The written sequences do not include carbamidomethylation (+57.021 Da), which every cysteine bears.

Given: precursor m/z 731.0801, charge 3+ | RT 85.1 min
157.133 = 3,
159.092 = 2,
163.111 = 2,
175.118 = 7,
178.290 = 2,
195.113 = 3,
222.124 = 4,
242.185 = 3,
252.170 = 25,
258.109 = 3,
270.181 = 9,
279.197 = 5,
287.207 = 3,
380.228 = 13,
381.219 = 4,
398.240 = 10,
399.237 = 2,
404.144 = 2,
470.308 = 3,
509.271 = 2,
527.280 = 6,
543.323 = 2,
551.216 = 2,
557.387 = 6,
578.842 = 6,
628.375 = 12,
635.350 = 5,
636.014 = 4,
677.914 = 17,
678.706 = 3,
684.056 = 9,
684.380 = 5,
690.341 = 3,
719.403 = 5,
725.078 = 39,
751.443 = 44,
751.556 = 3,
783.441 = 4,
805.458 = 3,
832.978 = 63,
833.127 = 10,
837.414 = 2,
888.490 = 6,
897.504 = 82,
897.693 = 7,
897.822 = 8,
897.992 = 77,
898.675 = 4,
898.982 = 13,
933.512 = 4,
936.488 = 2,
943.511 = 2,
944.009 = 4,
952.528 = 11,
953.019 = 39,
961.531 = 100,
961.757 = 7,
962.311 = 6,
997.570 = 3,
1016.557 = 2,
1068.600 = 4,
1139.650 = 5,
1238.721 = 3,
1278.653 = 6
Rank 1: (+27.99)-LKQEYFVVAATLQDIIRR - 0.85
Elemental formula: C100H163N27O28 | Monoisotopic mass: 2190.2161 Da | Precursor mass error: +1.1 ppm | Intensity explained: 73% | Measured neutral mass: 2190.218 Da
Peak annotations: [(961.53, "y16²⁺"), (897.50, "y15²⁺"), (832.98, "y14²⁺"), (751.44, "y13²⁺"), (953.02, "y16-NH3²⁺"), (725.08, "p-H2O³⁺"), (252.17, "b2-H2O"), (677.91, "y12²⁺"), (380.23, "b3-H2O"), (628.38, "y11²⁺"), (952.53, "y16-H2O²⁺"), (398.24, "b3"), (270.18, "b2"), (684.06, "y17³⁺"), (175.12, "y1"), (557.39, "y4"), (888.49, "y15-H2O²⁺"), (527.28, "b4"), (578.84, "y10²⁺"), (1139.65, "y10-NH3"), (279.20, "y4²⁺"), (381.22, "b3-NH3"), (783.44, "y6-NH3"), (1068.60, "y9-NH3"), (242.19, "a2"), (1238.72, "y11-NH3"), (997.57, "y8-NH3"), (258.11, "QE internal"), (690.34, "b5"), (837.41, "b6"), (936.49, "b7"), (1016.56, "y17-H2O²⁺"), (509.27, "b4-H2O"), (543.32, "y9²⁺")]

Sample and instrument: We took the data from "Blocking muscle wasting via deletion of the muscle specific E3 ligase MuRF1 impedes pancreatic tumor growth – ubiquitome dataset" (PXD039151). In terms of species, the sample is from Mus musculus. The study asks whether the muscle-specific E3 ubiquitin ligase MuRF1 is required for muscle wasting caused by pancreatic cancer. Wild-type and MuRF1 knockout mice received orthotopic KPC pancreatic tumor cells or saline (sham), and tibialis anterior muscles were collected over tumor progression. This dataset covers the ubiquitinome, measured on pooled muscle samples per group. Recorded for this sample: material: tibialis anterior muscle (pooled); extract: diGly (K-ε-GG) ubiquitin remnant peptide enrichment. Digestion protease: trypsin. MS/MS on Orbitrap Fusion Lumos, fragmentation by HCD.